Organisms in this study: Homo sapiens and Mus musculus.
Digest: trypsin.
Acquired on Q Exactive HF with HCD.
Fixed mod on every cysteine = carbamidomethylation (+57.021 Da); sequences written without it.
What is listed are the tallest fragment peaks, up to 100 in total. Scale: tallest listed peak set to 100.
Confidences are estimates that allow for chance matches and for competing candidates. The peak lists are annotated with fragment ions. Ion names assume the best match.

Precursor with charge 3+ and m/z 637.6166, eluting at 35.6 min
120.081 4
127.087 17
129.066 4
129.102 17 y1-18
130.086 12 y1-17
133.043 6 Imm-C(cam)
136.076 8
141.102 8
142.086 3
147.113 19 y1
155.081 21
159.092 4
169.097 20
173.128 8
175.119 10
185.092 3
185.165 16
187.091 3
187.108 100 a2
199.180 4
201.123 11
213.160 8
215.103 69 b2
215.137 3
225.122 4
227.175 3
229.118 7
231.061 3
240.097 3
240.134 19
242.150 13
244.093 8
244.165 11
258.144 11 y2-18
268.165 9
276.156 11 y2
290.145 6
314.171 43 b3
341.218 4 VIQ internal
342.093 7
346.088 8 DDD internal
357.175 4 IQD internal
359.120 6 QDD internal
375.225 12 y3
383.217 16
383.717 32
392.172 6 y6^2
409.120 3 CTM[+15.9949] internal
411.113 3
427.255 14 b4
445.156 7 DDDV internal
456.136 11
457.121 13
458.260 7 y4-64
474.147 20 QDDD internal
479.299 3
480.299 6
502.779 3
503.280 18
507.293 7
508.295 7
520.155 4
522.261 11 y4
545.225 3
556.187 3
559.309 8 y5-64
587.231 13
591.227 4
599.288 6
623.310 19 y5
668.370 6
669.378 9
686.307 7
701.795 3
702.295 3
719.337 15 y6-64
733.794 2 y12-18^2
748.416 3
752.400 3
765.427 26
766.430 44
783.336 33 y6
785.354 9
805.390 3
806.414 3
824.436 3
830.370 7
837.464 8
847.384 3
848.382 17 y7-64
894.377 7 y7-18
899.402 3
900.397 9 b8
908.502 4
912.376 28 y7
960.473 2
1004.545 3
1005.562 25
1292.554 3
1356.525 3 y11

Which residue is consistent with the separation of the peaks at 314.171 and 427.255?
Difference 113.084, in line with leucine or isoleucine (L/I) (residue mass 113.084).

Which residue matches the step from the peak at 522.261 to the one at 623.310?
Here the gap is 101.049, a match for threonine (T) with its residue mass of 101.048.

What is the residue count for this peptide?
Peptide length = 16 residues.

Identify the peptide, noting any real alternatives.
  DVVIQDDDVECTM[+15.9949]VEK [0.99]

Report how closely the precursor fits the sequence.
By calculation the m/z is 637.6168, which means an error of -0.3 ppm.

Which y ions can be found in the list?
y1, y2, y3, y4, y5, y6, y7 and y11.